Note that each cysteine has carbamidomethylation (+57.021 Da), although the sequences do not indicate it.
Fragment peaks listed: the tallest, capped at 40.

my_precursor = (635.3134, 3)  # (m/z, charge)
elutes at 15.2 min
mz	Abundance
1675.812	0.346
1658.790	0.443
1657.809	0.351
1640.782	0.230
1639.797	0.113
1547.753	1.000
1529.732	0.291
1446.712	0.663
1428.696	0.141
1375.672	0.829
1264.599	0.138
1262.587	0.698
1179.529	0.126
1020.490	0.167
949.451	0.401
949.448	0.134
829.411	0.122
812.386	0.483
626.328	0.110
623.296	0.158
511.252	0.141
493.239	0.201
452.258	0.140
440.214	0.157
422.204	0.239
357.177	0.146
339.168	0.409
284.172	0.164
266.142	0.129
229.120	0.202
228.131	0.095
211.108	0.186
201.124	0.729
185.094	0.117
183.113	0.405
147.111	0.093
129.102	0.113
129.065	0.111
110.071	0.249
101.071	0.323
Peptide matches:
* EVQTALNQAHGESSPAHK	almost certain, 99%
Formula: C79H126N26O29
Intensity explained: 79%
Bond coverage: 12 of 17
Observed mass: 1902.918 Da
Peak assignments:
* 101.071 = immonium Q
* 110.071 = immonium H
* 129.102 = y1-H2O+
* 147.111 = y1+
* 185.094 = internal SP
* 201.124 = a2+
* 211.108 = b2-H2O+
* 229.120 = b2+
* 284.172 = y2+
* 339.168 = b3-H2O+
* 357.177 = b3+
* 440.214 = b4-H2O+
* 452.258 = y4+
* 511.252 = b5-H2O+
* 626.328 = y6+
* 812.386 = y8+
* 829.411 = y16-H2O++
* 949.448 = y9+
* 1020.490 = y10+
* 1262.587 = y12+
* 1375.672 = y13+
* 1428.696 = y14-H2O+
* 1446.712 = y14+
* 1529.732 = y15-H2O+
* 1547.753 = y15+
* 1657.809 = y16-H2O+
* 1658.790 = y16-NH3+
* 1675.812 = y16+

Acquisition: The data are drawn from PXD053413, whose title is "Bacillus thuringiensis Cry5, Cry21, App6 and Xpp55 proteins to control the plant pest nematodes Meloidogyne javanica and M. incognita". Organism: Bacillus thuringiensis. The enzyme used for digestion was trypsin. Recorded on TripleTOF 6600.